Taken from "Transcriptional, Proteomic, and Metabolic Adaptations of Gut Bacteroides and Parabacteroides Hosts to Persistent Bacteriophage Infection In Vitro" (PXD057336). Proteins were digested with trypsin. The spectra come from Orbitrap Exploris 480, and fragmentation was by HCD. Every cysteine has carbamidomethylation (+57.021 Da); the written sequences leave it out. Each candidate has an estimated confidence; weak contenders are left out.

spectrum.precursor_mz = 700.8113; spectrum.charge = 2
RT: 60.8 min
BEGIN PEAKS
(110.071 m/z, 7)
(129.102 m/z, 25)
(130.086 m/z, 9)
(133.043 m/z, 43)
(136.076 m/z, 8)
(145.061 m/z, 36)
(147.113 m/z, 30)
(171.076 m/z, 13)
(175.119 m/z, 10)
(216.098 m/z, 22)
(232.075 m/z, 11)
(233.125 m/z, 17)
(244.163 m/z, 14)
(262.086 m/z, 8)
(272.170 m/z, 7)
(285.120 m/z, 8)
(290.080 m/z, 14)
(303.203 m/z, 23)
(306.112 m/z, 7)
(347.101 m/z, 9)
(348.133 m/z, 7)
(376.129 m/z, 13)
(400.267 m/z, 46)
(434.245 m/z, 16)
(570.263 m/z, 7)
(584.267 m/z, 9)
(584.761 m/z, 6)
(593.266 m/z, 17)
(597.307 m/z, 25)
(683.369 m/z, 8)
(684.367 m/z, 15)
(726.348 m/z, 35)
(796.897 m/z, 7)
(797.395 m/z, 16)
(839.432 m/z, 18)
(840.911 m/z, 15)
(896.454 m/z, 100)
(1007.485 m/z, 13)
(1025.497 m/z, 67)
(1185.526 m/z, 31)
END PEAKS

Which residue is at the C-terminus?
Lysine (K)

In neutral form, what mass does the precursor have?
(m/z − 1.00728) × 2 = 1399.608 Da.

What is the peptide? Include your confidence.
{"SGACEGLEYMGVK": 0.99}

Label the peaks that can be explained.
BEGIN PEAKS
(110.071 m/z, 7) unknown
(129.102 m/z, 25) y1-H2O
(130.086 m/z, 9) y1-NH3
(133.043 m/z, 43) Imm-C(cam)
(136.076 m/z, 8) Imm-Y
(145.061 m/z, 36) b2
(147.113 m/z, 30) y1
(171.076 m/z, 13) unknown
(175.119 m/z, 10) unknown
(216.098 m/z, 22) b3
(232.075 m/z, 11) int(AC)
(233.125 m/z, 17) unknown
(244.163 m/z, 14) unknown
(262.086 m/z, 8) int(CE-CO)
(272.170 m/z, 7) unknown
(285.120 m/z, 8) unknown
(290.080 m/z, 14) int(CE)
(303.203 m/z, 23) y3
(306.112 m/z, 7) unknown
(347.101 m/z, 9) int(CEG)
(348.133 m/z, 7) a4
(376.129 m/z, 13) b4
(400.267 m/z, 46) unknown
(434.245 m/z, 16) y4
(570.263 m/z, 7) unknown
(584.267 m/z, 9) y10-H2O 2+
(584.761 m/z, 6) unknown
(593.266 m/z, 17) y10 2+
(597.307 m/z, 25) y5
(683.369 m/z, 8) unknown
(684.367 m/z, 15) unknown
(726.348 m/z, 35) y6
(796.897 m/z, 7) unknown
(797.395 m/z, 16) unknown
(839.432 m/z, 18) y7
(840.911 m/z, 15) unknown
(896.454 m/z, 100) y8
(1007.485 m/z, 13) y9-H2O
(1025.497 m/z, 67) y9
(1185.526 m/z, 31) y10
END PEAKS

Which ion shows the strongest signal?
Peak m/z 896.454 -> y8: the last 8 residues (GLEYMGVK), charge 1+.

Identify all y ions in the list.
y1, y3, y4, y5, y6, y7, y8, y9 and y10.

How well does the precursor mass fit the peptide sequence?
The mass error is -2.2 ppm, as the calculated m/z is 700.8129.